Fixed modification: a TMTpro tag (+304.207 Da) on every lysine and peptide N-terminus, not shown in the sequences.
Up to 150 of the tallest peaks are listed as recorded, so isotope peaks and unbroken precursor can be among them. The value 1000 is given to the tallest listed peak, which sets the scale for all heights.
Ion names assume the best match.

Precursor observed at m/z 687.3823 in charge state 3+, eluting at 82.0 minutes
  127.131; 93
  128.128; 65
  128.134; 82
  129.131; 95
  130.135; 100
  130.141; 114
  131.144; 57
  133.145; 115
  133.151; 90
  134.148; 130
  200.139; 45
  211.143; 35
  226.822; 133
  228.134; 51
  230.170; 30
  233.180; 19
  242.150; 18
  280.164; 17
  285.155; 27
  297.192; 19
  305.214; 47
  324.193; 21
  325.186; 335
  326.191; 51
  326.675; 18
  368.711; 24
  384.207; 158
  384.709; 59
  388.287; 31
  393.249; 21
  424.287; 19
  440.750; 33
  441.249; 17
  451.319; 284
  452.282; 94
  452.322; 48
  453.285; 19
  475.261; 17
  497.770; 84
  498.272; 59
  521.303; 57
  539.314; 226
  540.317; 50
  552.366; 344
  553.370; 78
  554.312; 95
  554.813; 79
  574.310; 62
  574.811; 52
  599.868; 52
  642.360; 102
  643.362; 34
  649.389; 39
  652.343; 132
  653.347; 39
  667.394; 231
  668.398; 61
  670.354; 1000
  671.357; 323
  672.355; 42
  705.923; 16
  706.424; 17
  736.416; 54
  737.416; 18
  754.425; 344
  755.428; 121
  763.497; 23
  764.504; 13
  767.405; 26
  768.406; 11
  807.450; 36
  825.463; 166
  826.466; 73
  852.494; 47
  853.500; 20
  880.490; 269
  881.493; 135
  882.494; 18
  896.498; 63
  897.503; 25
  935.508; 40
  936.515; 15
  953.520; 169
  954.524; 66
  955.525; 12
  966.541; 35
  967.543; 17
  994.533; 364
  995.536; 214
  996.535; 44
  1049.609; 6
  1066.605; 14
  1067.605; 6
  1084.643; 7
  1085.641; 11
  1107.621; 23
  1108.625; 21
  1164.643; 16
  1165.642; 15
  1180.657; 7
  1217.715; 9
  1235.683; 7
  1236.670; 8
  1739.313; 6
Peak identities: y1 = 451.319, y2 = 552.366, y3 = 667.394, y4 = 754.425, y5 = 825.463, y6 = 896.498, y7 = 953.520, y8 = 1066.605, y9 = 1180.657, b1 = 452.282, b2 = 539.314, b3 = 670.354, b4 = 767.405, b5 = 880.490, b6 = 994.533, b7 = 1107.621, b8 = 1164.643, b9 = 1235.683, y3-H2O = 649.389, y4-H2O = 736.416, y4-H2O++ = 368.711, y5-H2O = 807.450, y7-H2O = 935.508, b2-H2O = 521.303, b3-H2O = 652.343, a1 = 424.287, a3 = 642.360, a5 = 852.494, a6 = 966.541, internal LN-CO = 200.139, internal PL = 211.143, internal LN = 228.134, internal IGA = 242.150, internal NIG = 285.155, internal PLN = 325.186, intact tag = 305.214, tag reporter = 127.131, tag reporter = 128.128, tag reporter = 128.134, tag reporter = 129.131, tag reporter = 130.135, tag reporter = 130.141, tag reporter = 131.144, tag reporter = 133.145, tag reporter = 133.151, tag reporter = 134.148, internal PLN isotope = 326.191, y1 isotope = 452.322, b1 isotope = 453.285, b2 isotope = 540.317, y2 isotope = 553.370, a3 isotope = 643.362, b3-H2O isotope = 653.347, y3 isotope = 668.398, b3 isotope = 671.357, b3 2nd isotope = 672.355, y4-H2O isotope = 737.416, y4 isotope = 755.428, b4 isotope = 768.406, y5 isotope = 826.466, a5 isotope = 853.500, b5 isotope = 881.493, b5 2nd isotope = 882.494, y6 isotope = 897.503, y7-H2O isotope = 936.515, y7 isotope = 954.524, y7 2nd isotope = 955.525, a6 isotope = 967.543, b6 isotope = 995.536, b6 2nd isotope = 996.535, y8 isotope = 1067.605, b7 isotope = 1108.625, b8 isotope = 1165.642
Best match: FSMPLNIGAASDTK
Posterior probability: 99%
Mods: only the fixed ones; Theoretical neutral mass: 2059.1269 Da; Precursor mass error: -0.9 ppm; Intensity explained: 86%; Backbone bonds with an ion: 13 of 13; From protein: Putative outer membrane protein (Bd3059, Q6MIT9); Taxon: Bdellovibrio bacteriovorus

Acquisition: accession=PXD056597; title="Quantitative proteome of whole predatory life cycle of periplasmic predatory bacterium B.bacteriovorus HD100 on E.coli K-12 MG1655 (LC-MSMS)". Sample origin: Bdellovibrio bacteriovorus HD100. The sample: strain: HD100 and K-12 MG1655; material: cell pellet; genotype: wild type; medium: Ca/HEPES buffer. The digesting enzyme was trypsin. Tandem mass spectra were obtained on Orbitrap Fusion Lumos.